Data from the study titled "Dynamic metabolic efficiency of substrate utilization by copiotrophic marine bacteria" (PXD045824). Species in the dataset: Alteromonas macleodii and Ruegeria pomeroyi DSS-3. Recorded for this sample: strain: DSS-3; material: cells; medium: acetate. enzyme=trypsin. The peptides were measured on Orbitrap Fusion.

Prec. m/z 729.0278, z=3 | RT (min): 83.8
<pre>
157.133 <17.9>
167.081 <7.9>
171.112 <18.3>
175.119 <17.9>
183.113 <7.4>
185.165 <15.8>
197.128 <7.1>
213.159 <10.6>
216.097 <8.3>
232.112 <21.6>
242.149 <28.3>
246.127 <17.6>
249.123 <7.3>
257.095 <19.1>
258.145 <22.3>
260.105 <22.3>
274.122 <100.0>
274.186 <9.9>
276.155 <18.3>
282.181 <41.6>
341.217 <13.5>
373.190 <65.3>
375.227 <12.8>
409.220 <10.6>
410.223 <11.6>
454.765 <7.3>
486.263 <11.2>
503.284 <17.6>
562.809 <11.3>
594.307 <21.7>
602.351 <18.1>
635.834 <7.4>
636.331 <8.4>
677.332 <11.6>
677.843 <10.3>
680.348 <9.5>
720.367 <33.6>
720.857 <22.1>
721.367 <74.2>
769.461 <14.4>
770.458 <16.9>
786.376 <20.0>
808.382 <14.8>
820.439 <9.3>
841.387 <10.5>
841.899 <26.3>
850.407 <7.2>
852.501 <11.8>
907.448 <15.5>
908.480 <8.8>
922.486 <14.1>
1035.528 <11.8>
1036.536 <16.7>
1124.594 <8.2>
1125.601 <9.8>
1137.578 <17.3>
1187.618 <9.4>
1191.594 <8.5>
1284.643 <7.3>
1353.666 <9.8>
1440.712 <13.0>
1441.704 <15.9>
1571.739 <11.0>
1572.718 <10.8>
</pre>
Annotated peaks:
- b2, 274.122
- b3, 373.190
- b16²⁺, 841.899
- y2-H2O, 258.145
- y14²⁺, 720.857
- y15²⁺, 786.376
- y2, 276.155
- y5, 602.351
- a2, 246.127
- y4, 503.284
- y14 M+1, 1441.704
- internal-VIQ, 341.217
- y14, 1440.712
- y3, 375.227
- y7, 852.501
- y13²⁺, 677.332
- y10²⁺, 562.809
- y4-NH3, 486.263
- y15, 1571.739
- y16-H2O²⁺, 841.387
- y13, 1353.666
- y10 M+1, 1125.601
- y10, 1124.594
- y16²⁺, 850.407
Peptide: LC(cam)VIQMSGGDGNTHIVQVEK
Estimated confidence: 99%
Mods: carbamidomethylation on C2
Monoisotopic mass: 2184.0667 Da
Precursor error: -2.4 ppm
Bonds covered: 12 of 19
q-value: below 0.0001
From protein: Exonuclease, putative (SPO0083, Q5LWM8)